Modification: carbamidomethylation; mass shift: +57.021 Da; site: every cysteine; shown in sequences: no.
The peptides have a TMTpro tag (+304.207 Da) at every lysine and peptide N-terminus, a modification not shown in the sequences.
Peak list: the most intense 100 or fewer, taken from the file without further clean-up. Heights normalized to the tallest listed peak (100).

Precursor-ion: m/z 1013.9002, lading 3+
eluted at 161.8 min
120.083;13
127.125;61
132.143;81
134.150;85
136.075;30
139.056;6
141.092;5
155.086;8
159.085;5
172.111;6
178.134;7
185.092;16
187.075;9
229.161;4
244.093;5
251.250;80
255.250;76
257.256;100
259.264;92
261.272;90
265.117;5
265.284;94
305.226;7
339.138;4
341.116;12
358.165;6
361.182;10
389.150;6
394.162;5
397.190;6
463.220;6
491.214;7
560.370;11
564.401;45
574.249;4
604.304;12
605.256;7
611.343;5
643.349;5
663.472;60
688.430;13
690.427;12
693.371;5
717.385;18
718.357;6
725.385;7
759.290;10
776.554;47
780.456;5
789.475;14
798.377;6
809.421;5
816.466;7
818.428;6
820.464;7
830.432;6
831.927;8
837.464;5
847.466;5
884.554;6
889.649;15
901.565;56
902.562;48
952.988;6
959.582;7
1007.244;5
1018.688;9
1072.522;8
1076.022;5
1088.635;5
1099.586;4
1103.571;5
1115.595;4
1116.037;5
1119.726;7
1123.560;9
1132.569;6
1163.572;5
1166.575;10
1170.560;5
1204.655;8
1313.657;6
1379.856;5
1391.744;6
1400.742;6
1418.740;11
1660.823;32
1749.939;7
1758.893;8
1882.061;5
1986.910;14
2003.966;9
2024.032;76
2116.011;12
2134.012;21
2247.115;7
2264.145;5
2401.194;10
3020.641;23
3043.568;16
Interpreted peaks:
| m/z | ion |
|---|---|
| 564.401 | y2 |
| 663.472 | y3 |
| 776.554 | y4 |
| 889.649 | y5 |
| 1018.688 | y6 |
| 1119.726 | y7 |
| 1379.856 | y9 |
| 690.427 | y9^2 |
| 560.370 | b3 |
| 688.430 | b4 |
| 789.475 | b5 |
| 959.582 | b7 |
| 1088.635 | b8 |
| 1418.740 | b11 |
| 1660.823 | b13 |
| 2264.145 | b18 |
| 884.554 | b6-H2O |
| 1400.742 | b11-H2O |
| 2003.966 | b16-H2O |
| 2134.012 | b17-NH3 |
| 2247.115 | b18-NH3 |
| 394.162 | int(YTE) |
| 491.214 | int(PYTE) |
| 717.385 | int(PYTELL) |
| 136.075 | immonium Y |
| 127.125 | tag reporter |
| 132.143 | tag reporter |
| 134.150 | tag reporter |
Rank 1: AALQTIGEDQSQNPYTELLVLK
Reliability: 99%
Could also be: nothing close
Formula: C123[13C]14H225N29[15N]4O43; Calculated monoisotopic mass: 3038.6785 Da; Intensity explained: 35%; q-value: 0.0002; Neutral mass: 3038.679 Da; Residues the ladder does not order: A1-L3, I6-G7, D9-S11, Q12-N13, P14-Y15, L21-K22

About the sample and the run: organism=Cricetulus griseus. Conditions of this sample: run type: fraction series; strain: CHO-K1 GS; material: cells; extract: tryptic peptides, high pH reversed-phase fraction; fraction: fraction 3. Digestion was done with trypsin. Spectra from timsTOF Pro.